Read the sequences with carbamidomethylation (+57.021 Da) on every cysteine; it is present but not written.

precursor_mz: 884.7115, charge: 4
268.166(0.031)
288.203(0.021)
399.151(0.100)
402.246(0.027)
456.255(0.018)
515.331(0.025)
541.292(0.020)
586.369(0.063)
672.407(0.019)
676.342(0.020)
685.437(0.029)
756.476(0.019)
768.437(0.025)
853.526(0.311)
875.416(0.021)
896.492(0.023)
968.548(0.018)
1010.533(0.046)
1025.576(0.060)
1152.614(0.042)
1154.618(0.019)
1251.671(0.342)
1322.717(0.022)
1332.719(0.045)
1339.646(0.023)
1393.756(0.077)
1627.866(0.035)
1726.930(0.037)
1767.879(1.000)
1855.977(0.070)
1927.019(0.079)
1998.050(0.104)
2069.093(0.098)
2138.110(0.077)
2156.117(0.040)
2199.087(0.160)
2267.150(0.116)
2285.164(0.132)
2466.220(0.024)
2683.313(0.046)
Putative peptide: RALDALQGAGGAAVAAPHVEAAASEPEGDPAVALGAVR
How sure: confident, 99%
Mods: none
Theoretical neutral mass: 3534.8179 Da
Precursor error: -0.3 ppm
Explained intensity: 62%
Cleavages seen: 26 of 37
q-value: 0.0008
Protein: Uncharacterized protein (SRIMR7_36810, A0ABY3ZBN4)
Protein's organism: Streptomyces rimosus
Residues whose order the peaks leave open: R1-D4, A5-Q7, G8-A9, P17-H18, G35-R38
Labelled peaks:
268.166(0.031) "PAV internal"
288.203(0.021) "unassigned"
399.151(0.100) "PEGD internal"
402.246(0.027) "y4"
456.255(0.018) "b4"
515.331(0.025) "y5"
541.292(0.020) "b12 2+"
586.369(0.063) "y6"
672.407(0.019) "unassigned"
676.342(0.020) "unassigned"
685.437(0.029) "y7"
756.476(0.019) "y8"
768.437(0.025) "b7"
853.526(0.311) "y9"
875.416(0.021) "unassigned"
896.492(0.023) "b9"
968.548(0.018) "y10"
1010.533(0.046) "b11"
1025.576(0.060) "y11"
1152.614(0.042) "b13"
1154.618(0.019) "y12"
1251.671(0.342) "b14"
1322.717(0.022) "b15"
1332.719(0.045) "unassigned"
1339.646(0.023) "unassigned"
1393.756(0.077) "b16"
1627.866(0.035) "b18"
1726.930(0.037) "b19"
1767.879(1.000) "unassigned"
1855.977(0.070) "b20"
1927.019(0.079) "b21"
1998.050(0.104) "b22"
2069.093(0.098) "b23"
2138.110(0.077) "b24-H2O"
2156.117(0.040) "b24"
2199.087(0.160) "unassigned"
2267.150(0.116) "b25-H2O"
2285.164(0.132) "b25"
2466.220(0.024) "unassigned"
2683.313(0.046) "b29"

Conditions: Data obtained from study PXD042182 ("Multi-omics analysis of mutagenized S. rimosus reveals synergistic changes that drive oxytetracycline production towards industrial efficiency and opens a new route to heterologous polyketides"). The sample was prepared from Streptomyces rimosus subsp. rimosus. Recorded for this sample: material: cells. Protease: trypsin. Spectrometer: Q Exactive HF. The peak lists were processed by MaxQuant, which moves fragments of known charge to their 1+ m/z.